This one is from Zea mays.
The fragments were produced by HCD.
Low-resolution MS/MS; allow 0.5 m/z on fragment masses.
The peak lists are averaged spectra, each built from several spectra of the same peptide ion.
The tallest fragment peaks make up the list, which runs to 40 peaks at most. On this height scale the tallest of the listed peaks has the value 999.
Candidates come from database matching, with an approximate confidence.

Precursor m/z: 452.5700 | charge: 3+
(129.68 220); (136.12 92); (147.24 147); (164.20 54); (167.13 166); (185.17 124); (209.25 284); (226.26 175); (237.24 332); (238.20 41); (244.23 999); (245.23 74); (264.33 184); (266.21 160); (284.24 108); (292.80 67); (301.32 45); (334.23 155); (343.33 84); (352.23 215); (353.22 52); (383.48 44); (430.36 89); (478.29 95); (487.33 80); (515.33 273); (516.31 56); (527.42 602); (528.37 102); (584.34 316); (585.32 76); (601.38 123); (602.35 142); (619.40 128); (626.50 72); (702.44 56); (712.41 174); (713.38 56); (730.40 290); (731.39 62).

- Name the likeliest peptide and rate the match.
  1. HVDYSQVPSVPK (99%)

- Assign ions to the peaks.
  136.12 [immonium Y], 147.24 [y1], 209.25 [a2], 226.26 [y2-H2O], 237.24 [b2], 244.23 [y2], 264.33 [y5^2], 334.23 [b3-H2O], 343.33 [y3], 352.23 [b3], 353.22 [b3 13C], 430.36 [y4], 487.33 [a4], 515.33 [b4], 516.31 [b4 13C], 527.42 [y5], 528.37 [y5 13C], 584.34 [b5-H2O], 585.32 [b5-H2O 13C], 602.35 [b5], 626.50 [y6], 712.41 [b6-H2O], 730.40 [b6], 731.39 [b6 13C]